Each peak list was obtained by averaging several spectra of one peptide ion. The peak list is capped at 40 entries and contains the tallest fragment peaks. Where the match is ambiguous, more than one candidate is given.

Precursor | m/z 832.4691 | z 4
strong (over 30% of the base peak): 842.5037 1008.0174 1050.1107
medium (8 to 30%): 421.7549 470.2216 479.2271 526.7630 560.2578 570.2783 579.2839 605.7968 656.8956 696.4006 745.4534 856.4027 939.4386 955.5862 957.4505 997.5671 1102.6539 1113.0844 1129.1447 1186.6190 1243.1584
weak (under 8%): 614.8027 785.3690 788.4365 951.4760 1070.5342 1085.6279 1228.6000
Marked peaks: 745.45: y7 | 842.50: y8 | 421.75: y8^2 | 955.59: y9 | 1102.65: y10 | 656.90: y12^2 | 1050.11: y19^2 | 1085.63: y20^2 | 1129.14: y21^2 | 560.26: b5 | 785.37: b7 | 856.40: b8 | 957.45: b9 | 479.23: b9^2 | 1070.53: b10 | 579.28: b11^2 | 1228.60: b12 | 614.80: b12^2 | 951.48: b18^2 | 1008.02: b19^2 | 1113.08: b21^2 | 1186.62: b22^2 | 1243.16: b23^2 | 939.44: b9-18 | 470.22: b9-18^2 | 526.76: b10-18^2 | 570.28: b11-18^2 | 605.80: b12-18^2
Putative peptide: KSESQPQATLSAPPRPPELPLFLPGMVVLVK
Conf.: probable
Formula: C153H252N38O42S
Theoretical neutral mass: 3325.8472 Da
Matched intensity: 95%
Order taken from the database: K1-Q5, P6-Q7, P13-E18, P20-L21, G25-K31

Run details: Sample species: Zea mays. The fragmentation method was CID.